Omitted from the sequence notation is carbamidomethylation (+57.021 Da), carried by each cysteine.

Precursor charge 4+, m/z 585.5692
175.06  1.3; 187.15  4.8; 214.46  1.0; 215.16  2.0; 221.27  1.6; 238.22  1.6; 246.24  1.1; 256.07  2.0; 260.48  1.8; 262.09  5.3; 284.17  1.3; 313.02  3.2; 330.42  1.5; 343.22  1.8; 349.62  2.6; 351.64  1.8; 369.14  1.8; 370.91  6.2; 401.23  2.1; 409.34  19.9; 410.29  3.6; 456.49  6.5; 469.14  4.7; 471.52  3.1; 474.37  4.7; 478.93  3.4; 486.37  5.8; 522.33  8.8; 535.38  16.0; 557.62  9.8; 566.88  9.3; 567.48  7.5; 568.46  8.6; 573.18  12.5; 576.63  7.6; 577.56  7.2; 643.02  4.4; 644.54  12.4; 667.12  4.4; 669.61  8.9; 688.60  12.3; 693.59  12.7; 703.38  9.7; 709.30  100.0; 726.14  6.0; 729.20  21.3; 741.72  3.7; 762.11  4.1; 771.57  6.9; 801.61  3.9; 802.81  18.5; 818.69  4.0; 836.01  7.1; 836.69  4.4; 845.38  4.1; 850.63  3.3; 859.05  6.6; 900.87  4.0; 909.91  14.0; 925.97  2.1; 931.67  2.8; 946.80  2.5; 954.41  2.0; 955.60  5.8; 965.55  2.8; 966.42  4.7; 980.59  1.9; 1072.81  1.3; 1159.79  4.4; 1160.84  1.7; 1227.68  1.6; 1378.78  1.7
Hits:
- DVPQIIWHGLPLTEAFLFSR: strong, 90%
Mods: none | Chemical formula: C112H167N27O28
Peaks accounted for: 187.15 (a2), 370.91 (y6++), 409.34 (y3), 410.29 (y3 isotope), 522.33 (y4), 535.38 (b5-H2O), 669.61 (y5), 703.38 (y18-H2O+++), 709.30 (y18+++), 836.01 (b15++), 909.91 (b16++), 966.42 (b17++), 1159.79 (b10), 1160.84 (b10 isotope)

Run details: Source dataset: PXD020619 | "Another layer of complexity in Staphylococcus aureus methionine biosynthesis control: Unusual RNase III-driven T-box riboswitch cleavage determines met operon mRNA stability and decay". Sample organism: Staphylococcus aureus subsp. aureus str. Newman. The digestion used trypsin. Expect fragment mass errors of up to 0.5 m/z.